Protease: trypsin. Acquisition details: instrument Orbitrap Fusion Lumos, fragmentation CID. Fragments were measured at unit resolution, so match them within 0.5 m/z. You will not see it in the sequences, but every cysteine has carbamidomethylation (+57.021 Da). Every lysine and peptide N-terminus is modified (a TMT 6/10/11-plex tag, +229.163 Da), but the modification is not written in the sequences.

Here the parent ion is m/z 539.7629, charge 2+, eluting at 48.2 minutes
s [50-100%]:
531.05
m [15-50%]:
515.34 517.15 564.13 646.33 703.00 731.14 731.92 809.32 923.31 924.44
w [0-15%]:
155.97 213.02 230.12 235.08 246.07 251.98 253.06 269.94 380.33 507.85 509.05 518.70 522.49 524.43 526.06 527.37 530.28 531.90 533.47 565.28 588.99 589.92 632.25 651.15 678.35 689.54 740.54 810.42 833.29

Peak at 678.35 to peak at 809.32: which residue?
Gap: 130.97 | Match: methionine (M) | Residue mass: 131.04

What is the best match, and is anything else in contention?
{"VADYMNH": "highly likely, 90%"}

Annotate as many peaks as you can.
155.97 = y1, 269.94 = y2, 564.13 = y4, 515.34 = b3, 678.35 = b4, 809.32 = b5, 923.31 = b6, 251.98 = y2-H2O, 253.06 = y2-NH3, 531.05 = precursor-H2O²⁺, 565.28 = y4 13C, 810.42 = b5 13C, 924.44 = b6 13C